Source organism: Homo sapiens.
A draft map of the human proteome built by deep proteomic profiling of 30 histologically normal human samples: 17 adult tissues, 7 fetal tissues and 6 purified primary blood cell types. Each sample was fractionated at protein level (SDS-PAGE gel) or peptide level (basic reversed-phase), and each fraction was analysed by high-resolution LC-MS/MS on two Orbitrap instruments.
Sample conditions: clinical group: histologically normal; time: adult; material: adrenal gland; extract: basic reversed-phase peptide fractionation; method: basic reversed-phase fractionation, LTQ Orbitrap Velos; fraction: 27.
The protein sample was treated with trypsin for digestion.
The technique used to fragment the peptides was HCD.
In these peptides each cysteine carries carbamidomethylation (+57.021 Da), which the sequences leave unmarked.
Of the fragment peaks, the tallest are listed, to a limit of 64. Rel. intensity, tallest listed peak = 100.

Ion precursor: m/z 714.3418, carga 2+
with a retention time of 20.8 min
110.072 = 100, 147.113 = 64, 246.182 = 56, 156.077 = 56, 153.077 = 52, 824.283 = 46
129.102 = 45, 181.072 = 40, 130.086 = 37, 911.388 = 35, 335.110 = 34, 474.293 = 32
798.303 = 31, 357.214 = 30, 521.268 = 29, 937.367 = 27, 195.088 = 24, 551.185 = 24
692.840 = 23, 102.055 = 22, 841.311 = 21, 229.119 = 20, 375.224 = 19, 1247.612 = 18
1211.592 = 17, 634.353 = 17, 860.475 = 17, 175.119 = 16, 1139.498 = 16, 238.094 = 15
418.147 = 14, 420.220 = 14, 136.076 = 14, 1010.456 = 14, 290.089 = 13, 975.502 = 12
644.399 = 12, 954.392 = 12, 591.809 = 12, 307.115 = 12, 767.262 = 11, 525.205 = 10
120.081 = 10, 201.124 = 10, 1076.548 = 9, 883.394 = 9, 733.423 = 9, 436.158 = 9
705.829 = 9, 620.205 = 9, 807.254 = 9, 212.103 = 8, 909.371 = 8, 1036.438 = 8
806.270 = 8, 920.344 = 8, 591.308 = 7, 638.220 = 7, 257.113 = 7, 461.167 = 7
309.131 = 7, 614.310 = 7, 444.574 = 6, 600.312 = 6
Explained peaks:
| m/z | ion |
|---|---|
| 147.113 | y1 |
| 246.182 | y2 |
| 375.224 | y3 |
| 474.293 | y4 |
| 644.399 | y6 |
| 860.475 | y8 |
| 975.502 | y9 |
| 1076.548 | y10 |
| 1247.612 | y12 |
| 181.072 | b1 |
| 238.094 | b2 |
| 841.311 | b8 |
| 954.392 | b9 |
| 129.102 | y1-H2O |
| 130.086 | y1-NH3 |
| 357.214 | y3-H2O |
| 335.110 | b3-NH3 |
| 436.158 | b4-NH3 |
| 551.185 | b5-NH3 |
| 638.220 | b6-NH3 |
| 767.262 | b7-NH3 |
| 824.283 | b8-NH3 |
| 937.367 | b9-NH3 |
| 1036.438 | b10-NH3 |
| 153.077 | a1 |
| 705.829 | p-NH3^2+ |
| 201.124 | internal VE-CO |
| 229.119 | internal VE |
| 102.055 | imm E |
| 110.072 | imm H |
Candidate peptides:
1. [+43.0058]-HGNTDSEGIVEVK	confident, 99%
Chemical formula: C58H94N18O24; Mass error: +0.1 ppm; Share of listed intensity explained: 63%; Protein match: Complement factor I (CFI, P05156); Protein positions: 118-130